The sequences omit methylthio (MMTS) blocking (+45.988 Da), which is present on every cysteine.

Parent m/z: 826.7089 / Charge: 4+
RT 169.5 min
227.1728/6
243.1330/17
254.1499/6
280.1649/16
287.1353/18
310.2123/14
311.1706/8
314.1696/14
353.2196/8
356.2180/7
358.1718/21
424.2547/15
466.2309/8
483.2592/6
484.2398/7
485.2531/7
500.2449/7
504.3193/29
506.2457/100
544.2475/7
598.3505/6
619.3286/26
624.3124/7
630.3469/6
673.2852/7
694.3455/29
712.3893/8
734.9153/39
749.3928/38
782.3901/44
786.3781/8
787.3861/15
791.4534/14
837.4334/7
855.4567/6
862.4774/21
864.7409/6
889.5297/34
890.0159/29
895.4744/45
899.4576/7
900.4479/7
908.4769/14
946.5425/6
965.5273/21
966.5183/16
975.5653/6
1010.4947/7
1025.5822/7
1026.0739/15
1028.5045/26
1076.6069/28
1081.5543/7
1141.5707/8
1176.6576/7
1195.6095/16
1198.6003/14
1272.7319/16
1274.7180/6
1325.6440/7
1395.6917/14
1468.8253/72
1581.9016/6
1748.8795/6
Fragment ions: 504.3193 y4, 1468.8253 y12, 734.9153 y12 2+, 1581.9016 y13 +I, 791.4534 y13 2+, 889.5297 y15 2+ +PV, 946.5425 y16 2+ +N, 1025.5822 y18 2+ +SA, 287.1353 b3 +SAQ, 358.1718 b4 +A, 544.2475 b5 +W, 673.2852 b6 +E, 786.3781 b7 +L, 899.4576 b8 +I, 1028.5045 b9 +E, 1141.5707 b10 +L, 966.5183 b26 3+, 1010.4947 b9-H2O, 1395.6917 b13-NH3, 310.2123 PVI internal, 311.1706 NPV internal, 356.2180 ELI internal, 424.2547 NPVI internal, 500.2449 AWEL internal, 624.3124 PFHEI internal
Leading candidate: SAQAWELIELLSANPVIPFHEIVNKPLFK - 99%
Modifications: none
Elemental formula: C157H243N37O41
Calculated monoisotopic mass: 3302.8067 Da
Backbone bonds with an ion: 15 of 28
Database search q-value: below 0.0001
Protein: Mitochondrial escape protein 2 (YME2, P32843)
Residues: 705-733
Precursor neutral mass: 3302.806 Da
Order not shown by the fragments: S1-Q3, S12-A13, P15-V16, P18-K25, L27-K29

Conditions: Species of origin: Saccharomyces cerevisiae. Sample conditions: material: whole cell lysate, affinity pulldown eluate; medium: YPD; time: mid-exponential phase. Digestion: trypsin. The measurements were made on Q Exactive.